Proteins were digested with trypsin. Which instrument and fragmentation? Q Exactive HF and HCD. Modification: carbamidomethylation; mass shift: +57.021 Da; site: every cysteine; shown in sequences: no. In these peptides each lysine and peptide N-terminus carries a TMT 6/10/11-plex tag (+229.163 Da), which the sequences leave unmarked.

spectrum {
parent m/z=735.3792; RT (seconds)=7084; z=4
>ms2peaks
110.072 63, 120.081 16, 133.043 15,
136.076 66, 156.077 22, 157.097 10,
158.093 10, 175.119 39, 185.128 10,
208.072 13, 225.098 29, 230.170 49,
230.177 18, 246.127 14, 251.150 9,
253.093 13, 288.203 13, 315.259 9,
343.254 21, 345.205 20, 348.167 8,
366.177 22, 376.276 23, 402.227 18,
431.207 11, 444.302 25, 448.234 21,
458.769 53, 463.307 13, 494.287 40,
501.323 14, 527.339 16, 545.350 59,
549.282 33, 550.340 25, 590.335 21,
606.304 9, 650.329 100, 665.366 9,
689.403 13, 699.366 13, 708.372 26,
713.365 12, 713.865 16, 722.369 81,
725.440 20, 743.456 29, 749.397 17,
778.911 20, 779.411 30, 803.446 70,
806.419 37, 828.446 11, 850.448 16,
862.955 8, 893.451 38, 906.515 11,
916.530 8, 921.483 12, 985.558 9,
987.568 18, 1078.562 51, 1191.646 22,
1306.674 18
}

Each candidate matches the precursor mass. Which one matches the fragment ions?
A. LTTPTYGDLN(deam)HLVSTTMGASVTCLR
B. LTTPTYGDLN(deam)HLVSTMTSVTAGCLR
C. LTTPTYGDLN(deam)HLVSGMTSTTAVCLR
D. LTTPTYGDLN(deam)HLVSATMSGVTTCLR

D, namely LTTPTYGDLN(deam)HLVSATMSGVTTCLR. Matching b and y ions: 16 for A, 14 for B, 14 for C and 19 for D.

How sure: confident
Assigned peaks: 110.072 (Imm-H) | 133.043 (Imm-C(cam)) | 136.076 (Imm-Y) | 157.097 (internal GV) | 158.093 (y1-17) | 175.119 (y1) | 225.098 (internal N(deam)H-28) | 230.170 (intact tag) | 251.150 (internal HL) | 253.093 (internal N(deam)H) | 288.203 (y2) | 315.259 (a1) | 343.254 (b1) | 366.177 (internal LN(deam)H) | 431.207 (y3-17) | 444.302 (b2) | 448.234 (y3) | 527.339 (b3-18) | 545.350 (b3) | 549.282 (y4) | 650.329 (y5) | 713.365 (b11-18^2+) | 713.865 (b11-18^2+ 13C) | 722.369 (b11^2+) | 725.440 (b5-18) | 743.456 (b5) | 749.397 (y6) | 778.911 (b12^2+) | 779.411 (b12^2+ 13C) | 806.419 (y7) | 828.446 (b13^2+) | 862.955 (b14-18^2+) | 893.451 (y8) | 906.515 (b6) | 1078.562 (b8) | 1191.646 (b9) | 1306.674 (b10)